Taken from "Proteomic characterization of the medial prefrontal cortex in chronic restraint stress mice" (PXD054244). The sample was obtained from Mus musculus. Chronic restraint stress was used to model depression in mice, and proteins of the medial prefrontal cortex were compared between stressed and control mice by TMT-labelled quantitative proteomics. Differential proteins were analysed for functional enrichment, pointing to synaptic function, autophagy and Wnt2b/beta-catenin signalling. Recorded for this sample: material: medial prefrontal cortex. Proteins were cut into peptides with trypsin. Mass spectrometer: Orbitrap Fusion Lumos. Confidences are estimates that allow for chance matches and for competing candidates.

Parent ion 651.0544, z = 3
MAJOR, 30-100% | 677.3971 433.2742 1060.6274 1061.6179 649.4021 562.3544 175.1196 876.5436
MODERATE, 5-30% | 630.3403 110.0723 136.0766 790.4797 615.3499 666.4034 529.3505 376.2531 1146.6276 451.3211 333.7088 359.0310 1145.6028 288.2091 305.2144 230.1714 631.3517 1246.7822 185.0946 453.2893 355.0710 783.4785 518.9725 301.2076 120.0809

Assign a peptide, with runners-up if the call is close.
[TMTpro]-AGPFLTPSPLHAVALR
Confidence: firm

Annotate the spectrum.
110.0723 is immonium H | 120.0809 is immonium F | 175.1196 is y1 | 185.0946 is internal PS | 305.2144 is intact tag | 333.7088 is y6^2 | 376.2531 is b1 | 433.2742 is b2 | 529.3505 is y5 | 649.4021 is a4 | 666.4034 is y6 | 677.3971 is b4 | 790.4797 is b5 | 876.5436 is y8 | 1060.6274 is y10

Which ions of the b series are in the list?
b1, b2, b4 and b5.

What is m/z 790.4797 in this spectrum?
The m/z 790.4797 peak is b5, meaning the first 5 residues (AGPFL), charge 1+.